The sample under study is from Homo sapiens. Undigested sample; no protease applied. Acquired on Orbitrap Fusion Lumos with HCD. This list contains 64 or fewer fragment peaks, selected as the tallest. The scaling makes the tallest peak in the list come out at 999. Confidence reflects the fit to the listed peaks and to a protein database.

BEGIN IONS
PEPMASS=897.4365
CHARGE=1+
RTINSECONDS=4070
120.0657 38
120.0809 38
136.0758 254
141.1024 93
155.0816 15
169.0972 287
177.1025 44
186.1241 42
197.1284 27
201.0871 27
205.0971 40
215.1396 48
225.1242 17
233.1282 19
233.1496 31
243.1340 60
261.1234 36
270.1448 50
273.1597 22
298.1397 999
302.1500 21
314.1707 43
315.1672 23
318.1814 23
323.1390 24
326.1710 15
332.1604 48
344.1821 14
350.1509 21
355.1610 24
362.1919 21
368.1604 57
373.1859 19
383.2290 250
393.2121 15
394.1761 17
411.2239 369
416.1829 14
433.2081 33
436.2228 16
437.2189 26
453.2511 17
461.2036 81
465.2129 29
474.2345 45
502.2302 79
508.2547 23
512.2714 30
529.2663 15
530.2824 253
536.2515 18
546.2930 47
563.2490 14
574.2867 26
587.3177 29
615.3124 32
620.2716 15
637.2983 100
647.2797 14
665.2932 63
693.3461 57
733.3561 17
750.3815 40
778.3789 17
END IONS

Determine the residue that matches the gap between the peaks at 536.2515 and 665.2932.
Between the peaks lies a gap of 129.0417, matching glutamate (E), for which the residue mass is 129.0426.

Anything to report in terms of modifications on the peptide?
No, nothing to report.

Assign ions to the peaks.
{"120.0657": "y1", "233.1496": "y2", "362.1919": "y3", "530.2824": "y5", "693.3461": "y6", "205.0971": "b2", "368.1604": "b3", "465.2129": "b4", "536.2515": "b5", "665.2932": "b6", "778.3789": "b7", "215.1396": "y2-H2O", "344.1821": "y3-H2O", "512.2714": "y5-H2O", "647.2797": "b6-H2O", "177.1025": "a2", "437.2189": "a4", "508.2547": "a5", "637.2983": "a6", "750.3815": "a7", "298.1397": "PAE internal", "314.1707": "AEI internal", "332.1604": "YPA internal", "411.2239": "PAEI internal", "461.2036": "YPAE internal", "120.0809": "Imm-F", "136.0758": "Imm-Y"}

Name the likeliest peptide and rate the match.
  GFYPAEIT 99%

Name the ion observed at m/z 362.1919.
The peak at m/z 362.1919 is y3: the last 3 residues (EIT), charge 1+.

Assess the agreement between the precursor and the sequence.
Referenced to the computed m/z of 897.4353, the error is +1.4 ppm.

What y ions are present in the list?
y1, y2, y3, y5 and y6.